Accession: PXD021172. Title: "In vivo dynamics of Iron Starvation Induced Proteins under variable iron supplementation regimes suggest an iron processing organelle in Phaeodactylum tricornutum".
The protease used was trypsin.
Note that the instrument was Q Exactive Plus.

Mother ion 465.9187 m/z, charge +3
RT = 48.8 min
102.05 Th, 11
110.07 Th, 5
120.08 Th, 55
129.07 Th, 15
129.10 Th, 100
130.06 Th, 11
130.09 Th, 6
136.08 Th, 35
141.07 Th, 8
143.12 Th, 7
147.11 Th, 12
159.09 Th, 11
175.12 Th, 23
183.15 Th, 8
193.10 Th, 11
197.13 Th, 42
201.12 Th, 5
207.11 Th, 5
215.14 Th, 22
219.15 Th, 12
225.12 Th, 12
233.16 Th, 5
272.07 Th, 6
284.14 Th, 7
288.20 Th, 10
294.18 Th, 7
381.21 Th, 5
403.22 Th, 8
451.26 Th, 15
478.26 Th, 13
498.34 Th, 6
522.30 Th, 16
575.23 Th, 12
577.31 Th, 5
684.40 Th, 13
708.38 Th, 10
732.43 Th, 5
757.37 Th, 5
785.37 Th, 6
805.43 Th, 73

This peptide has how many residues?
The peptide has 11 residues.

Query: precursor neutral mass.
Neutral mass: 1394.734 Da; formula: (m/z − 1.00728) × 3.

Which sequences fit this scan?
ELGYKPWAYLR, near certain, 99%

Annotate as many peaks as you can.
m/z 175.12: y1
m/z 288.20: y2
m/z 451.26: y3
m/z 522.30: y4
m/z 708.38: y5
m/z 805.43: y6
m/z 403.22: y6^2
m/z 577.31: y9^2
m/z 225.12: b2-H2O
m/z 102.05: a1
m/z 215.14: a2
m/z 136.08: imm Y
m/z 159.09: imm W